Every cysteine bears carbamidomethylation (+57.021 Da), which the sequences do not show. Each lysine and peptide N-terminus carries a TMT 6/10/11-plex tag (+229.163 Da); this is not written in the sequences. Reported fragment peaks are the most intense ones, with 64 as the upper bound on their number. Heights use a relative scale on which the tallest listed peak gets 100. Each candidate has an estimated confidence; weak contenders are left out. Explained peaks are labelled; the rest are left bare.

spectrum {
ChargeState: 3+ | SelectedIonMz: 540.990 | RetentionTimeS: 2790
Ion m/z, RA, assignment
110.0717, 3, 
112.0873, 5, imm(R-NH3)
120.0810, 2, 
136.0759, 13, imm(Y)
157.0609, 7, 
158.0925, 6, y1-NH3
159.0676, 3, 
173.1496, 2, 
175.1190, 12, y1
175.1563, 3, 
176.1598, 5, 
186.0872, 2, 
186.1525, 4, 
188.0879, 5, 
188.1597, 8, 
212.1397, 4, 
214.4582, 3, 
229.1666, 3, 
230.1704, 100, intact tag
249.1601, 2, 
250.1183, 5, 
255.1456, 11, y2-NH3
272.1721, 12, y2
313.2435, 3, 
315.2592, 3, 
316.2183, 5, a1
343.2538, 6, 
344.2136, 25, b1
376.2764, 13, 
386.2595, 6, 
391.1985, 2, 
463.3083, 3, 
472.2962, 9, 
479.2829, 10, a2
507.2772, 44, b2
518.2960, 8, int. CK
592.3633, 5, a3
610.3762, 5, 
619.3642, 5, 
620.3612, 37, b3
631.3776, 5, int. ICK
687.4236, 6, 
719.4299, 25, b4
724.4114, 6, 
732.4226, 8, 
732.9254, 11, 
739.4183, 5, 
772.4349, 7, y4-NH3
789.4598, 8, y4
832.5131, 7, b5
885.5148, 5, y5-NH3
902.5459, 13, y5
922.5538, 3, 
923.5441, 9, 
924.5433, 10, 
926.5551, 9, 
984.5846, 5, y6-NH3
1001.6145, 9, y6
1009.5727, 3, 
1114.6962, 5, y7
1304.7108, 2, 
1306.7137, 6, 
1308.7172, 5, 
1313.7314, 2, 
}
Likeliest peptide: NYLVICKPR (0.90)
Modified residues: only the fixed ones; Theoretical neutral mass: 1619.9587 Da; Intensity explained: 66%; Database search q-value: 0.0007; Observed mass: 1619.948 Da; Residues whose order the peaks leave open: C6-K7

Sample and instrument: The sample was sourced from Mus musculus. Recorded for this sample: material: skeletal muscle. The digestion used trypsin. Source instrument: Q Exactive HF.